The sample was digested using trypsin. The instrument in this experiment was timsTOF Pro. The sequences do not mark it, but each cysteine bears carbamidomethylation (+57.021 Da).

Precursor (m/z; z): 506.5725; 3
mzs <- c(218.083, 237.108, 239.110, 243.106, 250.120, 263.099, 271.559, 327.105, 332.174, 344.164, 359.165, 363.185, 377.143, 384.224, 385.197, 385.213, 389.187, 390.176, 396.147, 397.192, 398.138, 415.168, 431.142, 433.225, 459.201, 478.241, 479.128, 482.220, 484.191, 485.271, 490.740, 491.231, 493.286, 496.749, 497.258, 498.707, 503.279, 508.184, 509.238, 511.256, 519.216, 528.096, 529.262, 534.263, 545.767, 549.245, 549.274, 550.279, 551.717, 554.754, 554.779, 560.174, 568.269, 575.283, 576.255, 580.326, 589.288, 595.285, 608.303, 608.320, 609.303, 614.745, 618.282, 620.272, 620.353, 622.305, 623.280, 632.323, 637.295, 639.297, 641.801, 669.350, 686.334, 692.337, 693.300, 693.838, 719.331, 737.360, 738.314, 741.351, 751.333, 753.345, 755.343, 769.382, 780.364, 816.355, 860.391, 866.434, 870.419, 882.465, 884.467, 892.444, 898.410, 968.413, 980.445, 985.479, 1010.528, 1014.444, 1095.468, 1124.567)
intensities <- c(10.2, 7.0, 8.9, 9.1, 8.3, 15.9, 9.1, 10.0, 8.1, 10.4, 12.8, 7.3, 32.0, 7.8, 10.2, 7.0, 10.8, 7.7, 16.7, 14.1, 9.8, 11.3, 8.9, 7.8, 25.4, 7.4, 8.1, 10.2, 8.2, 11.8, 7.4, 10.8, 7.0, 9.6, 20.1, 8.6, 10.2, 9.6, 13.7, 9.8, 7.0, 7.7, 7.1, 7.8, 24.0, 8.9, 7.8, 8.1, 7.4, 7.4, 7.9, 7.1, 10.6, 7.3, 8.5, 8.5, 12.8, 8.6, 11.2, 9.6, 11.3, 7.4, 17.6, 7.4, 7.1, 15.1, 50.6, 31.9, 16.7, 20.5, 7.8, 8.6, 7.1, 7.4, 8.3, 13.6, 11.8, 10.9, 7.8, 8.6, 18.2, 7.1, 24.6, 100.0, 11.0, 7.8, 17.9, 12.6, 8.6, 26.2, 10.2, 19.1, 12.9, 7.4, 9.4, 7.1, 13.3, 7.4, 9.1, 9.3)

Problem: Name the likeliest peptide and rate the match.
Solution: MDFNQIHEEVQK
Match probability: 0.99

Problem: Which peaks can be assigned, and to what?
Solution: 503.279 (y4); 632.323 (y5); 769.382 (y6); 385.197 (y6++); 882.465 (y7); 1010.528 (y8); 1124.567 (y9); 693.838 (y11++); 508.184 (b4); 485.271 (y4-H2O); 433.225 (y7-NH3++); 377.143 (internal DFN); 390.176 (internal FNQ); 396.147 (internal HEE); 509.238 (internal IHEE)

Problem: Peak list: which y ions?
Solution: y4, y5, y6, y7, y8, y9 and y11.

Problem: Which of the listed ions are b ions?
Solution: b4.

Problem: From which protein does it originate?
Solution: Uncharacterized protein (A0A8C1S2P8, Cyprinus carpio), residues 194 to 205; it is shared, with other genes numbering 5.

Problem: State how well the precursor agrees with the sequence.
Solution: We calculate m/z 506.5733, so the error is -1.6 ppm.